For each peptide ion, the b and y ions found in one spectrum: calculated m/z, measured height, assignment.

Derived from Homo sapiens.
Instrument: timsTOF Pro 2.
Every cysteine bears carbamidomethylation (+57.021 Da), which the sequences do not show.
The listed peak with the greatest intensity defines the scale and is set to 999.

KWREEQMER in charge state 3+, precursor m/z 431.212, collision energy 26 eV
304.162 : 103 [y2]
365.188 : 275 [b5^2]
429.217 : 263 [b6^2]
435.202 : 290 [y3]
489.227 : 191 [y7^2]
563.261 : 155 [y4]
582.267 : 999 [y8^2]
692.303 : 203 [y5]
729.368 : 139 [b5]
821.346 : 40 [y6]

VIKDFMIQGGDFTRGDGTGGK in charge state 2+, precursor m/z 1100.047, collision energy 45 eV
591.273 : 509 [y7]
747.374 : 607 [y8]
975.533 : 999 [b8]
1032.555 : 470 [b9]
1224.560 : 411 [y13]
1352.619 : 470 [y14]

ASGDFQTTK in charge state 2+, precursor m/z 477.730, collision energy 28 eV
248.160 : 293 [y2]
331.125 : 999 [b4]
349.208 : 333 [y3]
477.267 : 280 [y4]
478.193 : 146 [b5]
624.335 : 333 [y5]
739.362 : 360 [y6]
796.384 : 879 [y7]
883.416 : 466 [y8]

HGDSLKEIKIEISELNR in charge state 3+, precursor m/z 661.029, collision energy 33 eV
310.115 : 83 [b3]
384.188 : 636 [b7^2]
397.147 : 537 [b4]
402.246 : 454 [y3]
440.730 : 685 [b8^2]
504.777 : 388 [b9^2]
510.231 : 636 [b5]
531.289 : 421 [y4]
551.317 : 850 [y9^2]
561.319 : 462 [b10^2]
607.859 : 479 [y10^2]
618.321 : 462 [y5]
625.841 : 182 [b11^2]
638.326 : 231 [b6]
672.380 : 330 [y11^2]
731.405 : 595 [y6]
736.428 : 91 [y12^2]
767.368 : 305 [b7]
790.420 : 264 [b14^2]
836.486 : 735 [y14^2]
860.447 : 528 [y7]
880.452 : 371 [b8]
922.510 : 999 [y16^2]
973.531 : 429 [y8]
1008.547 : 627 [b9]
1101.626 : 83 [y9]
1121.631 : 215 [b10]
1214.710 : 83 [y10]

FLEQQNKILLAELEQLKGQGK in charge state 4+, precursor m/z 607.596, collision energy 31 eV
261.160 : 284 [b2]
389.214 : 493 [y4]
444.732 : 493 [b7^2]
500.793 : 999 [y9^2]
517.309 : 493 [y5]
518.261 : 518 [b4]
565.314 : 567 [y10^2]
600.833 : 160 [y11^2]
630.393 : 271 [y6]
646.320 : 173 [b5]
713.917 : 333 [y13^2]
758.452 : 530 [y7]
887.495 : 284 [y8]
888.457 : 789 [b7]
1001.541 : 123 [b8]
1114.625 : 579 [b9]
1129.621 : 259 [y10]
1200.658 : 407 [y11]

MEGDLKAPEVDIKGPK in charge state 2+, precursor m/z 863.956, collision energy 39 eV
301.187 : 410 [y3]
433.139 : 342 [b4]
542.366 : 301 [y5]
546.223 : 821 [b5]
674.318 : 917 [b6]
745.355 : 192 [b7]
756.461 : 329 [y7]
982.557 : 150 [y9]
1053.594 : 329 [y10]
1181.689 : 999 [y11]
1185.546 : 287 [b11]
1426.725 : 547 [b13]

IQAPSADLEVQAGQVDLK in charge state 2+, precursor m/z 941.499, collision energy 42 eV
242.150 : 368 [b2]
260.197 : 887 [y2]
313.187 : 999 [b3]
375.224 : 975 [y3]
410.240 : 80 [b4]
474.292 : 296 [y4]
497.272 : 256 [b5]
568.309 : 448 [b6]
602.351 : 328 [y5]
659.372 : 647 [y6]
683.336 : 480 [b7]
730.409 : 104 [y7]
796.420 : 192 [b8]
858.468 : 464 [y8]
925.463 : 344 [b9]
957.536 : 599 [y9]
1024.531 : 112 [b10]
1086.579 : 392 [y10]
1152.589 : 336 [b11]
1199.663 : 431 [y11]
1223.627 : 104 [b12]
1280.648 : 304 [b13]
1314.690 : 80 [y12]
1385.727 : 80 [y13]
1408.707 : 176 [b14]
1472.759 : 312 [y14]
1569.812 : 360 [y15]
1622.802 : 168 [b16]
1640.849 : 224 [y16]

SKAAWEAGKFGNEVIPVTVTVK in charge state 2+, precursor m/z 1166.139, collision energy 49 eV
544.288 : 874 [b5]
547.345 : 156 [y5]
743.466 : 593 [y7]
744.367 : 172 [b7]
801.389 : 156 [b8]
856.550 : 999 [y8]
1076.552 : 156 [b10]
1402.794 : 156 [y13]

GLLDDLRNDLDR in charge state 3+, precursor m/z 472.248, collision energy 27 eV
403.230 : 494 [y3]
451.246 : 483 [y7^2]
508.760 : 999 [y8^2]
518.257 : 601 [y4]
566.273 : 644 [y9^2]
622.815 : 494 [y10^2]
632.300 : 505 [y5]

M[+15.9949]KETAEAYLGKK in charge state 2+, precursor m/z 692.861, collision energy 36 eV
276.138 : 455 [b2]
405.180 : 338 [b3]
445.313 : 426 [y4]
608.377 : 514 [y5]
679.414 : 367 [y6]
808.456 : 999 [y7]
879.493 : 676 [y8]
980.541 : 588 [y9]
1053.492 : 147 [b9]
1109.584 : 646 [y10]
1110.514 : 705 [b10]
1238.609 : 397 [b11]

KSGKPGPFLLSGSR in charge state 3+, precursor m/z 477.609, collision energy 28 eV
273.156 : 68 [b3]
319.172 : 212 [y3]
326.692 : 139 [b7^2]
400.227 : 126 [b8^2]
401.251 : 34 [b4]
406.204 : 231 [y4]
438.751 : 268 [y8^2]
467.261 : 118 [y9^2]
515.788 : 173 [y10^2]
519.289 : 999 [y5]
555.325 : 63 [b6]
608.346 : 52 [y12^2]
632.373 : 273 [y6]
651.862 : 73 [y13^2]
652.378 : 26 [b7]
779.441 : 129 [y7]
799.446 : 97 [b8]
876.494 : 63 [y8]
912.530 : 58 [b9]
933.515 : 254 [y9]
1030.568 : 207 [y10]

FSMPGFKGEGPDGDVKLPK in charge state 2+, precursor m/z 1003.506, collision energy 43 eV
244.166 : 999 [y2]
463.201 : 870 [b4]
584.413 : 806 [y5]
667.291 : 322 [b6]
795.386 : 677 [b7]
1307.573 : 387 [b13]

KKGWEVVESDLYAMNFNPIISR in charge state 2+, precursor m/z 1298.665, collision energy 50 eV
500.298 : 590 [b4]
728.409 : 180 [b6]
827.477 : 573 [b7]
956.520 : 180 [b8]
960.526 : 999 [y8]
1091.567 : 213 [y9]